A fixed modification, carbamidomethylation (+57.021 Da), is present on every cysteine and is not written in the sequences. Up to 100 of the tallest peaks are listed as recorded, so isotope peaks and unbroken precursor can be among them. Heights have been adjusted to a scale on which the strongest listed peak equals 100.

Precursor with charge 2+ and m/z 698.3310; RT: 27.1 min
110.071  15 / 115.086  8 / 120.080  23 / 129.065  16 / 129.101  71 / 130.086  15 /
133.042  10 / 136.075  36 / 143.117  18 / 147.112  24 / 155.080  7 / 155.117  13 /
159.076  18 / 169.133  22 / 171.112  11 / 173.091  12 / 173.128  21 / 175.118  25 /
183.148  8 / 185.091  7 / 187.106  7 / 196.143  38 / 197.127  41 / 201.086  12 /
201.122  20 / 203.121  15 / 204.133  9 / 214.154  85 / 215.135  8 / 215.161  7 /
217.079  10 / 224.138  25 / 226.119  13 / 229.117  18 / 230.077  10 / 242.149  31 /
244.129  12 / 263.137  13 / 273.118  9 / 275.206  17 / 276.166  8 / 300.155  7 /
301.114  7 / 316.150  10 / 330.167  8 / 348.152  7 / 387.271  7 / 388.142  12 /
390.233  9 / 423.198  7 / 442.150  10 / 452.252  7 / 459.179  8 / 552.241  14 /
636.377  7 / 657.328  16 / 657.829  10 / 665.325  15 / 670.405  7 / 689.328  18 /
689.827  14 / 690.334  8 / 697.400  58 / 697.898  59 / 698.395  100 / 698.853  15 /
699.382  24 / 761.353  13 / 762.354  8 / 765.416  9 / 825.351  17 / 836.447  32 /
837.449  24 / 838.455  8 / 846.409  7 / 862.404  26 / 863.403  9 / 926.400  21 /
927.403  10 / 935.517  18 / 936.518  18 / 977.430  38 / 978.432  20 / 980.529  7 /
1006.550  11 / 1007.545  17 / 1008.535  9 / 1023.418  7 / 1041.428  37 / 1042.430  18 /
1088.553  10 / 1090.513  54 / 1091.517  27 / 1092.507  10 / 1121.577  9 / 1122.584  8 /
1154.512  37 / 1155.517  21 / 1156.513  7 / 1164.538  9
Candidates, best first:
1. QIIDTCLEM(ox)TR: very strong
Modified residues: oxidation on M9
Molecular formula: C56H98N16O21S2
Calculated mass: 1394.6534 Da
Precursor mass error: -4.3 ppm
Share of listed intensity explained: 35%
Bonds covered: 9 of 10
Precursor neutral mass: 1394.647 Da
Fragment matches:
a(2)	214.154
y(9)-CH4SO	1090.513
y(8)-CH4SO	977.430
y(8)	1041.428
y(9)	1154.512
b(2)	242.149
y(9)-CH4SO 13C	1091.517
y(7)-CH4SO	862.404
b(2)-H2O	224.138
y(1)	175.118
y(7)	926.400
y(9) 13C	1155.517
y(8)-CH4SO 13C	978.432
prec-H2O++	689.328
y(8) 13C	1042.430
y(6)	825.351
y(5)	665.325
y(4)	552.241
prec-H2O++ 13C	689.827
y(6)-CH4SO	761.353
Imm-C(cam)	133.042
y(7) 13C	927.403
y(7)-CH4SO 13C	863.403
prec-H2O++ 13C2	690.334
int(IDT)	330.167
y(6)-CH4SO 13C	762.354
y(2)	276.166
b(4)-H2O	452.252
y(8)-H2O	1023.418
y(3)	423.198
y(9) 13C2	1156.513

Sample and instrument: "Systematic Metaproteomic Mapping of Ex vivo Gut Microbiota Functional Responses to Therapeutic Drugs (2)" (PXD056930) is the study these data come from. Protease: trypsin. The fragmentation method was HCD, and the measurements were made on Orbitrap Exploris 480.